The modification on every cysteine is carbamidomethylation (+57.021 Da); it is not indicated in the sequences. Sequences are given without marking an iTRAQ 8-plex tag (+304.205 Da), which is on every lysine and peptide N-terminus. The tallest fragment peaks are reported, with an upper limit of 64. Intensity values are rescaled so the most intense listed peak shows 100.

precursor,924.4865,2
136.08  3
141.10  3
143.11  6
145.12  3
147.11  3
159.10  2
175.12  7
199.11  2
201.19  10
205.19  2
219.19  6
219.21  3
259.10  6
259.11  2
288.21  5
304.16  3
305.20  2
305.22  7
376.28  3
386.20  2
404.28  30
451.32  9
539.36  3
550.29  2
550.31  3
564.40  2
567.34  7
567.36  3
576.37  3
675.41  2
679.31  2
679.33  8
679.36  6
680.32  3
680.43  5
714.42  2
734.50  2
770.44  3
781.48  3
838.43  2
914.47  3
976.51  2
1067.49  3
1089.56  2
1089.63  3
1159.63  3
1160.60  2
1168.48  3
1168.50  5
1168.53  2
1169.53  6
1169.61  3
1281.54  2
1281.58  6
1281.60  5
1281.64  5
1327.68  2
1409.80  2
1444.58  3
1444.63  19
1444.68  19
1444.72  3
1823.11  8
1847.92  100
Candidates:
* VYITSWDEFVER - 0.99
Chemical formula: C79[13C]7H126N19[15N]O25; Precursor error: +9.5 ppm; Matched intensity: 25%; Cleavages seen: 7 of 11; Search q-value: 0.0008; Protein match: Signal recognition particle 9 kDa protein (Ahy_A02g008880, A0A445EFE7); Position in protein: 2-13
Identified fragments: 304.16 [y2], 550.29 [y4], 679.33 [y5], 1067.49 [y8], 1168.53 [y9], 1281.60 [y10], 1444.68 [y11], 404.28 [b1], 567.34 [b2], 680.43 [b3], 781.48 [b4], 1169.61 [b7], 386.20 [y3-NH3], 376.28 [a1], 539.36 [a2]

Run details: Organism(s): Arachis hypogaea. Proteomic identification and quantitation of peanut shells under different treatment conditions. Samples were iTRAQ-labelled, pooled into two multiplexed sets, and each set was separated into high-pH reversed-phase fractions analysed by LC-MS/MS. Sample conditions: run type: fraction series; material: shell; extract: high-pH reversed-phase peptide fraction; itraq channels: mixed treatment conditions. Protease for the digest: trypsin. Spectrometer: TripleTOF 5600.